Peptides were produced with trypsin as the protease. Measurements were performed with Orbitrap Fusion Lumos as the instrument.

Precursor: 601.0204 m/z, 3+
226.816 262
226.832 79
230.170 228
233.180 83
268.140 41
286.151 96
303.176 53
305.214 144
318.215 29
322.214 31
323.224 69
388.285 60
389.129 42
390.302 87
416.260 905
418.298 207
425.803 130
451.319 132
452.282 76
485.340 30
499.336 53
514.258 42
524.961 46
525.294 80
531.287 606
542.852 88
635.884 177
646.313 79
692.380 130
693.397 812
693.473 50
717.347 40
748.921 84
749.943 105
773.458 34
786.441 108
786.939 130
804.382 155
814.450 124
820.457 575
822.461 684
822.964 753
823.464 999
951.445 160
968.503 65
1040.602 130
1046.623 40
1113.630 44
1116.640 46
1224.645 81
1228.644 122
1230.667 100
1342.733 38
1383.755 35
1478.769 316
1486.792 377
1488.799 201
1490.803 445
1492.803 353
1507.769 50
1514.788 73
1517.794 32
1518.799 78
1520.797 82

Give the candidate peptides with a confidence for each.
- (+304.21)-IK(+304.21)FSADDIQR, confident, 99%

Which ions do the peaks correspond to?
  286.15 y2-NH3
  303.18 y2
  305.21 intact tag
  389.13 int(SADD)
  390.30 a1
  416.26 y3
  418.30 b1
  425.80 b2^2
  499.34 b3^2
  514.26 y4-NH3
  531.29 y4
  542.85 b4^2
  635.88 b6^2
  646.31 y5
  692.38 y9^2
  693.40 b7^2
  717.35 y6
  749.94 b8^2
  804.38 y7
  951.45 y8
  1383.76 y9